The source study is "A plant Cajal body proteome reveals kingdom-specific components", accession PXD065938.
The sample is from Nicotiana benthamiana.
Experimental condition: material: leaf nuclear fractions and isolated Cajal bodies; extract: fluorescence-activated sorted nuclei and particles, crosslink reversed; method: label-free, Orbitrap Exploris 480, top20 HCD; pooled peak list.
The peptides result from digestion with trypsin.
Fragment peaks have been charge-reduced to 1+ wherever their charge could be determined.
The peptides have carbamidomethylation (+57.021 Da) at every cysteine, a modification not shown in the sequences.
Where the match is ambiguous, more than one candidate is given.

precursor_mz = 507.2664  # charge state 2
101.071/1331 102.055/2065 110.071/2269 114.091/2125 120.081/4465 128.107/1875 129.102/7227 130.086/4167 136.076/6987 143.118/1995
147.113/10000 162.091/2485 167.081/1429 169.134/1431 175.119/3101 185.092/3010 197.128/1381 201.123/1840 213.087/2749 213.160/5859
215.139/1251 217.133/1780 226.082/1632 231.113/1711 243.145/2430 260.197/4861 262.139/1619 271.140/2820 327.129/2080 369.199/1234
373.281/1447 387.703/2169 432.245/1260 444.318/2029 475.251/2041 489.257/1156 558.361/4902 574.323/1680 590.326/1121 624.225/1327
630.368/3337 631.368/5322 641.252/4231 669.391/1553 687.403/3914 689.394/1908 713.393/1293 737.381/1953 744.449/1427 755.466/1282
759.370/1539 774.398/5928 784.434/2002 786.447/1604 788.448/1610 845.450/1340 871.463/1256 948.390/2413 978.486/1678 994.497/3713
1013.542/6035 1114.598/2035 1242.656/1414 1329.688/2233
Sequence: (-17.03)-QNTENALLK, 0.99
Error: -0.7 ppm; Share of listed intensity explained: 32%; Backbone bonds with an ion: 7 of 8; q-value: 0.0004; Order not shown by the fragments: Q1-N2
Fragment annotation:
101.071/1331(Imm-Q) 102.055/2065(Imm-E) 110.071/2269(unassigned) 114.091/2125(unassigned) 120.081/4465(unassigned) 128.107/1875(unassigned) 129.102/7227(y_1-H2O) 130.086/4167(y_1-NH3) 136.076/6987(unassigned) 143.118/1995(unassigned)
147.113/10000(y_1) 162.091/2485(unassigned) 167.081/1429(unassigned) 169.134/1431(unassigned) 175.119/3101(unassigned) 185.092/3010(unassigned) 197.128/1381(unassigned) 201.123/1840(unassigned) 213.087/2749(unassigned) 213.160/5859(unassigned)
215.139/1251(unassigned) 217.133/1780(unassigned) 226.082/1632(b_2) 231.113/1711(unassigned) 243.145/2430(unassigned) 260.197/4861(y_2) 262.139/1619(unassigned) 271.140/2820(unassigned) 327.129/2080(b_3) 369.199/1234(unassigned)
373.281/1447(y_3) 387.703/2169(unassigned) 432.245/1260(unassigned) 444.318/2029(y_4) 475.251/2041(unassigned) 489.257/1156(unassigned) 558.361/4902(y_5) 574.323/1680(unassigned) 590.326/1121(unassigned) 624.225/1327(b_6-NH3)
630.368/3337(unassigned) 631.368/5322(unassigned) 641.252/4231(b_6) 669.391/1553(y_6-H2O) 687.403/3914(y_6) 689.394/1908(unassigned) 713.393/1293(unassigned) 737.381/1953(unassigned) 744.449/1427(unassigned) 755.466/1282(unassigned)
759.370/1539(unassigned) 774.398/5928(unassigned) 784.434/2002(unassigned) 786.447/1604(unassigned) 788.448/1610(y_7) 845.450/1340(unassigned) 871.463/1256(unassigned) 948.390/2413(unassigned) 978.486/1678(unassigned) 994.497/3713(unassigned)
1013.542/6035(unassigned) 1114.598/2035(unassigned) 1242.656/1414(unassigned) 1329.688/2233(unassigned)